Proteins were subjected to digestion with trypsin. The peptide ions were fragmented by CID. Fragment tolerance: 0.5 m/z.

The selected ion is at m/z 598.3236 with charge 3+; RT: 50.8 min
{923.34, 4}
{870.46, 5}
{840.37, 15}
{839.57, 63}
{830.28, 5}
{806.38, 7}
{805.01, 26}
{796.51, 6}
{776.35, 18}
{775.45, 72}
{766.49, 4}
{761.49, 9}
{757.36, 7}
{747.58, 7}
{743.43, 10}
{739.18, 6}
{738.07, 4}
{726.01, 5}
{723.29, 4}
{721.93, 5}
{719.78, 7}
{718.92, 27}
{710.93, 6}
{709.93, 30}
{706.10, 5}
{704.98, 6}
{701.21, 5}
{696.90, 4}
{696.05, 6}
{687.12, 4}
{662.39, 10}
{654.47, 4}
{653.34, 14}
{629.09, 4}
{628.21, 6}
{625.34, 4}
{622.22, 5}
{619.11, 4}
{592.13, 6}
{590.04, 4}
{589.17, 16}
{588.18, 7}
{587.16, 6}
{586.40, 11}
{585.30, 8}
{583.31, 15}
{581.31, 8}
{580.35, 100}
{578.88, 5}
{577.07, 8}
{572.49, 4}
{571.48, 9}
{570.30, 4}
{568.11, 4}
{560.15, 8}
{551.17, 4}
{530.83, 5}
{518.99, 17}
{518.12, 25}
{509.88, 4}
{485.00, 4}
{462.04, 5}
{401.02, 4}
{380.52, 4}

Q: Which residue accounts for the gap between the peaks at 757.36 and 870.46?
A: The interval measures 113.10 and matches leucine or isoleucine (L/I), residue mass 113.08.

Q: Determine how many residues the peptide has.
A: Number of residues: 16.

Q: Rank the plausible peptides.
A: ALSDHHVYLEGTLLKP
Reliability: secure
Competing matches: none

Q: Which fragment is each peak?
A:
  775.45 b14(2+)
  839.57 b15(2+)
  709.93 b13-H2O(2+)
  718.92 b13(2+)
  805.01 y14(2+)
  583.31 b10(2+)
  653.34 b12-H2O(2+)
  662.39 b12(2+)
  571.48 y5
  761.49 y13(2+)
  560.15 b15(3+)
  757.36 y7
  870.46 y8
  572.49 y5 13C
  923.34 b8